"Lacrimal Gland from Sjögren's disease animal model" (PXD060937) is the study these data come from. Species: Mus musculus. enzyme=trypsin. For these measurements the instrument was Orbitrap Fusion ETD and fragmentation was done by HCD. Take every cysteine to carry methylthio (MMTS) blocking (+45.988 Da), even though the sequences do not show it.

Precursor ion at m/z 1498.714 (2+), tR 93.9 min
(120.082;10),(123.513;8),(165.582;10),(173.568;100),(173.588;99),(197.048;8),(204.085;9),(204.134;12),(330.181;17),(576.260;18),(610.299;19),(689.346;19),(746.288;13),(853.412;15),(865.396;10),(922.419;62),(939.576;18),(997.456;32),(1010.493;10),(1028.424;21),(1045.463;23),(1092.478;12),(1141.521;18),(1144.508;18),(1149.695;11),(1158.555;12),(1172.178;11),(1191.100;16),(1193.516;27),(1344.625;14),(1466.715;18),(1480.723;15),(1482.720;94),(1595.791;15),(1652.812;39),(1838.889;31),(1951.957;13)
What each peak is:
- 610.30: y5
- 997.46: y8 +GW(ox)Q
- 1144.51: y9 +F
- 1482.72: y12 +PLQ
- 1595.79: y13 +L
- 1652.81: y14 +G
- 1838.89: y15 +W
- 1951.96: y16 +L
- 1045.46: b9
- 1158.56: b10 +L
- 1344.63: b11 +W
- 922.42: y7-H2O
- 1028.42: b9-NH3
- 1141.52: b10-NH3
- 120.08: imm. F
Peptide call: YGPENEQNLLWGLPLQFGW(ox)QYQSGR (40%)
Measured neutral mass: 2995.413 Da